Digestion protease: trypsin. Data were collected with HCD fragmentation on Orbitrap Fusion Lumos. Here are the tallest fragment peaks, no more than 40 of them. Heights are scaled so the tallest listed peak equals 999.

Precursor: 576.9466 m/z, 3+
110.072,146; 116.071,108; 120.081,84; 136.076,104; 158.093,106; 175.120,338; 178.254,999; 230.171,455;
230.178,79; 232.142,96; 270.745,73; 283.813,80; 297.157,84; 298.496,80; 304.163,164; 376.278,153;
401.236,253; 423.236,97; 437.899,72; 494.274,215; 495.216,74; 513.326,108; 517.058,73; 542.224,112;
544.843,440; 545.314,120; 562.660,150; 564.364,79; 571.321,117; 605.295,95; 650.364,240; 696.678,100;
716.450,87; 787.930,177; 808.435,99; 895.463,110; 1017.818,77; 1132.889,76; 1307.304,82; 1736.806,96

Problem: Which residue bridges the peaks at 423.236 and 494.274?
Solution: The residue mass of alanine (A) is 71.037, which matches the gap of 71.038.

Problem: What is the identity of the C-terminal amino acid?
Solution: Arginine, symbol R.

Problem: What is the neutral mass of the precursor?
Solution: That works out to 1727.818 Da: (m/z − 1.00728) × 3.

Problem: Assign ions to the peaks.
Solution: 120.081: F immonium, 158.093: y1-NH3+, 175.120: y1+, 230.171: tag ion, 401.236: b2+, 423.236: y3+, 494.274: y4+, 605.295: b4+, 650.364: y6+, 808.435: y8+, 895.463: y9+

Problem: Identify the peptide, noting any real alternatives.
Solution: [+229.1629]-GNM[+15.9949]GNDSGTGVAFTR (99%)

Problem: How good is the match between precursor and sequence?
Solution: We calculate m/z 576.9439, so the error is +4.6 ppm.

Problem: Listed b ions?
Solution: b2 and b4.

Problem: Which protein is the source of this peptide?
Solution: Pyruvate, phosphate dikinase (Dhaf_4251, B8FUI7), residues 245 to 259.

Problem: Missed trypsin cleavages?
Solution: No missed sites.